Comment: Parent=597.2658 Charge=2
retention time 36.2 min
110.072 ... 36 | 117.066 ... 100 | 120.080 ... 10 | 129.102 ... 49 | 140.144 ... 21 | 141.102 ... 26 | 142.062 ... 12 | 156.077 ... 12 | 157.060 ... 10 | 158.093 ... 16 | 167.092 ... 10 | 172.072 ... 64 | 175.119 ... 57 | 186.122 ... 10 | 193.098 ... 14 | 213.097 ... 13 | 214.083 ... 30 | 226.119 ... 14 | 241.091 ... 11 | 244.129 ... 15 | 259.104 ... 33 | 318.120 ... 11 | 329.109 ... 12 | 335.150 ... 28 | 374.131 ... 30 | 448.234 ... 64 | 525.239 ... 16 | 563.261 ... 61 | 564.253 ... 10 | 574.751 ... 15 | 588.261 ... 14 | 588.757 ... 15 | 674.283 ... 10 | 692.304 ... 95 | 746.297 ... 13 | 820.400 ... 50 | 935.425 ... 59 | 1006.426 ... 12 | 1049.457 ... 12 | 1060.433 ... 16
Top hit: [+57.0215]-SNDKEDLC[+57.0215]R
Posterior probability: 90%
PTMs: carbamidomethylation on the N-terminus and carbamidomethylation on C8; Chemical formula: C45H76N16O20S; Theoretical neutral mass: 1192.5143 Da; Matched intensity: 62%; Protein match: Serine protease inhibitor Kazal-type 5 (SPINK5, Q9NQ38); Residues: 842-850; Measured neutral mass: 1192.517 Da; Residues whose order the peaks leave open: none
Fragment assignments:
a1	117.066
y1-17	158.093
y1	175.119
b2-18	241.091
internal DK	244.129
b2	259.104
y2-17	318.120
y2	335.150
b3	374.131
y3	448.234
y8^2	525.239
y4	563.261
parent-18^2	588.261
parent-17^2	588.757
y5	692.304
b6	746.297
y6	820.400
y7	935.425

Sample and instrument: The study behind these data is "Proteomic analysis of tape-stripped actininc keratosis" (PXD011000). The sample comes from Homo sapiens. Sample details: material: skin stratum corneum (tape strip); clinical group: normal skin. Proteins were digested with trypsin. Instrument: Q Exactive, HCD.